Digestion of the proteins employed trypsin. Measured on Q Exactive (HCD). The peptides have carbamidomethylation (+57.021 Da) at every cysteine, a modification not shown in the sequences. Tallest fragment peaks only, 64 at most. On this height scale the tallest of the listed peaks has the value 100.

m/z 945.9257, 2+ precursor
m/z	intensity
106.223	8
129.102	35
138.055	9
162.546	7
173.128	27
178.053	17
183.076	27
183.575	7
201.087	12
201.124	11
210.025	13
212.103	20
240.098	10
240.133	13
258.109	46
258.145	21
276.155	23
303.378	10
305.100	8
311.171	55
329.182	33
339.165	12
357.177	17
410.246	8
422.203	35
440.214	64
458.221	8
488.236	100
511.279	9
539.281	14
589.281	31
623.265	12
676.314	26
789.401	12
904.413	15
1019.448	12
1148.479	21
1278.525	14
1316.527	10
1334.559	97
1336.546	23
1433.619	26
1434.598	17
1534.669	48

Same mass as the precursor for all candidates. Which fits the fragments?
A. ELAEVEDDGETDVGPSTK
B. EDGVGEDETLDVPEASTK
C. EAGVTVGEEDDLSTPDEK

It is C, EAGVTVGEEDDLSTPDEK. Tally of matched b and y ions: 0 for A, 0 for B and 15 for C.

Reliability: near certain, 99%
Fragment assignments: 129.102 [y1-H2O]; 173.128 [int VT-CO]; 183.076 [b2-H2O]; 201.087 [b2]; 201.124 [int VT]; 240.098 [b3-H2O]; 258.109 [b3]; 258.145 [y2-H2O]; 276.155 [y2]; 329.182 [a4]; 339.165 [b4-H2O]; 357.177 [b4]; 440.214 [b5-H2O]; 458.221 [b5]; 488.236 [y4]; 539.281 [b6-H2O]; 589.281 [y5]; 676.314 [y6]; 789.401 [y7]; 904.413 [y8]; 1019.448 [y9]; 1148.479 [y10]; 1316.527 [y12-H2O]; 1334.559 [y12]; 1433.619 [y13]; 1534.669 [y14]